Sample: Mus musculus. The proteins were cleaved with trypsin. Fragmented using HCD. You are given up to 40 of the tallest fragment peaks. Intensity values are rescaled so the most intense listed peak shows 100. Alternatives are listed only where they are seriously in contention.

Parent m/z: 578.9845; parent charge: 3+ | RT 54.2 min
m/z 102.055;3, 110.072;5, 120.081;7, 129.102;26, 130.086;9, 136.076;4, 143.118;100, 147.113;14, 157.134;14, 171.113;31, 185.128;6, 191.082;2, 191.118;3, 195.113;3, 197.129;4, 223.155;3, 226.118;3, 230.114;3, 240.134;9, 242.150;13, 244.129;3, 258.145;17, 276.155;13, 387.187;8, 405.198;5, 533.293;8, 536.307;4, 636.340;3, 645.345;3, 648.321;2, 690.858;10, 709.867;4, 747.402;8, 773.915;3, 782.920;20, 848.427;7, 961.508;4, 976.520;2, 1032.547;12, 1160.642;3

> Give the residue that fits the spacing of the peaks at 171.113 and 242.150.
gap=71.037; residue=alanine (A); residue mass=71.037

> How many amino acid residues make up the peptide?
15 residues long.

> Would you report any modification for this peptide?
Negative.

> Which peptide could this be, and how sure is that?
1. GIALTQARYLDKEEK (prob. 99%)

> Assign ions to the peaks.
mz,ion
102.055,imm. E
129.102,y(1)-H2O+
130.086,y(1)-NH3+
136.076,imm. Y
143.118,a(2)+
147.113,y(1)+
157.134,IA-CO internal
171.113,b(2)+
185.128,IA internal
230.114,TQ internal
242.150,b(3)+
244.129,DK internal
258.145,y(2)-H2O+
276.155,y(2)+
387.187,y(3)-H2O+
405.198,y(3)+
533.293,y(4)+
648.321,y(5)+
690.858,y(11)++
747.402,y(12)++
773.915,y(13)-H2O++
782.920,y(13)++

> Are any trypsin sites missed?
2 left uncut: after R8 and K12.